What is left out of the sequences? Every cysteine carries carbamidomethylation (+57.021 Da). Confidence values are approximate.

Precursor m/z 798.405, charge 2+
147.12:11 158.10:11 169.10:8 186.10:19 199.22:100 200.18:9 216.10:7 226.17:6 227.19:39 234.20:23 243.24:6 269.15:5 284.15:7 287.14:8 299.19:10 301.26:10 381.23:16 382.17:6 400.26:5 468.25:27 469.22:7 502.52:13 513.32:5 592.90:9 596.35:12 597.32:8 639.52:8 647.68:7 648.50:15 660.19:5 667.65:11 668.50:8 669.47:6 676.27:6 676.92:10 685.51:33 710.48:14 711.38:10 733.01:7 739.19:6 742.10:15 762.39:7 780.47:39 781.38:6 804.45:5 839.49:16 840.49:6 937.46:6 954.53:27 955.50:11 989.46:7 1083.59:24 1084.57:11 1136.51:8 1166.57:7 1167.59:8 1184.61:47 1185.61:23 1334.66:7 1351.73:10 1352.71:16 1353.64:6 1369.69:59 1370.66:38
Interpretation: IIGQTEDENKSFSK (almost certain, 99%)
Mods: none | Calculated monoisotopic mass: 1594.7839 Da | Share of listed intensity explained: 69% | Bonds covered: 13 of 13 | Precursor neutral mass: 1594.795 Da
Peak identities: 147.12 [y1]; 234.20 [y2]; 381.23 [y3]; 468.25 [y4]; 596.35 [y5]; 710.48 [y6]; 839.49 [y7]; 954.53 [y8]; 1083.59 [y9]; 1184.61 [y10]; 592.90 [y10^2]; 1369.69 [y12]; 685.51 [y12^2]; 742.10 [y13^2]; 227.19 [b2]; 284.15 [b3]; 513.32 [b5]; 216.10 [y2-18]; 937.46 [y8-17]; 1166.57 [y10-18]; 1167.59 [y10-17]; 1351.73 [y12-18]; 1352.71 [y12-17]; 733.01 [y13-18^2]; 199.22 [a2]; 1334.66 [a12]; 469.22 [y4 13C]; 840.49 [y7 13C]; 955.50 [y8 13C]; 1084.57 [y9 13C]; 1185.61 [y10 13C]; 1353.64 [y12-17 13C]; 1370.66 [y12 13C]

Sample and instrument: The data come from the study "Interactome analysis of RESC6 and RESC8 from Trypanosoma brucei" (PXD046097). The sample was sourced from Trypanosoma brucei. Sample conditions: strain: procyclic form 29-13; material: mitochondrial extract; extract: streptavidin pulldown of biotinylated proteins; genotype: RESC8-TurboID, RESC14 RNAi. Proteins were digested with trypsin. Data were collected with HCD fragmentation on Orbitrap Fusion Lumos. Fragment masses are of low resolution, good to about 0.5 m/z.